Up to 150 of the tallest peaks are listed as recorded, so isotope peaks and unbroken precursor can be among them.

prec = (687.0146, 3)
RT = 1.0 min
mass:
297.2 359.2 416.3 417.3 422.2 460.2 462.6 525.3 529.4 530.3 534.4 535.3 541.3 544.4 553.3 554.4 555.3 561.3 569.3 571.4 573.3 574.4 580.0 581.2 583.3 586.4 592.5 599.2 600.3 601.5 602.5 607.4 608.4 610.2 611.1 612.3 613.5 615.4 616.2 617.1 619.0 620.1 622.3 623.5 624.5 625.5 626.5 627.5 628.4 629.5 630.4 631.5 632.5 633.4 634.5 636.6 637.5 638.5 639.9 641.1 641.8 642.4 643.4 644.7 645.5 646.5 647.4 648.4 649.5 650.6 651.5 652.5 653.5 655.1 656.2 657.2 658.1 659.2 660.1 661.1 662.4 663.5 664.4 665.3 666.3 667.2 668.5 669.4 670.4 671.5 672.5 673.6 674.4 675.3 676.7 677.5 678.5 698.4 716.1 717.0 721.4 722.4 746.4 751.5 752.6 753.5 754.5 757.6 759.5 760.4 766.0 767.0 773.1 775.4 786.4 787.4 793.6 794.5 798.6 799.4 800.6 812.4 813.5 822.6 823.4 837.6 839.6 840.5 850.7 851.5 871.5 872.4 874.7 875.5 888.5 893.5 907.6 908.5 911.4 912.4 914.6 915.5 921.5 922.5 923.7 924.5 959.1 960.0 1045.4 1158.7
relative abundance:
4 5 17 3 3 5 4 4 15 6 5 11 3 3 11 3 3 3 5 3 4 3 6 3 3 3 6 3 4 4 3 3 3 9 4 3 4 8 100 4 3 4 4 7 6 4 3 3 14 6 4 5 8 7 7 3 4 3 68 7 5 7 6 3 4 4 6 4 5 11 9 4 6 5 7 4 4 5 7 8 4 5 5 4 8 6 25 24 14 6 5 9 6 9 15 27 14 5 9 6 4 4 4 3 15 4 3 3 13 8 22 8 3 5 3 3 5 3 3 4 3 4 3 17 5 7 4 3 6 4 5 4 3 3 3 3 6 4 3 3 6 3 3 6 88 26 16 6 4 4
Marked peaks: y3 +LAR = 359.2, y4 +G = 416.3, y5 +I = 529.4, y6 +V = 628.4, y7 +M = 759.5, y8 +Y = 922.5, y17^2+ = 923.7, y17^3+ = 616.2, y18^2+ +A = 959.1, y18^3+ = 639.9, b7 = 607.4, b15^2+ = 766.0, b16^2+ +I = 822.6, y4 isotope = 417.3, y5 isotope = 530.3, y6 isotope = 629.5, y7 isotope = 760.4
Proposed sequence: AAAPAKPM(+15.99)GPNDYMVIGLAR (confidence 99%)
Mods: oxidation on M8
Elemental formula: C90H147N25O26S2
Precursor error: -8.3 ppm
Share of listed intensity explained: 35%
Observed mass: 2058.022 Da

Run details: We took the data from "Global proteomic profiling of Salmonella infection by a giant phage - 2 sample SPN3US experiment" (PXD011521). Proteins were proteolysed with trypsin. Instrument | LTQ Orbitrap Velos. The fragment scans are low resolution (about ±0.5 m/z).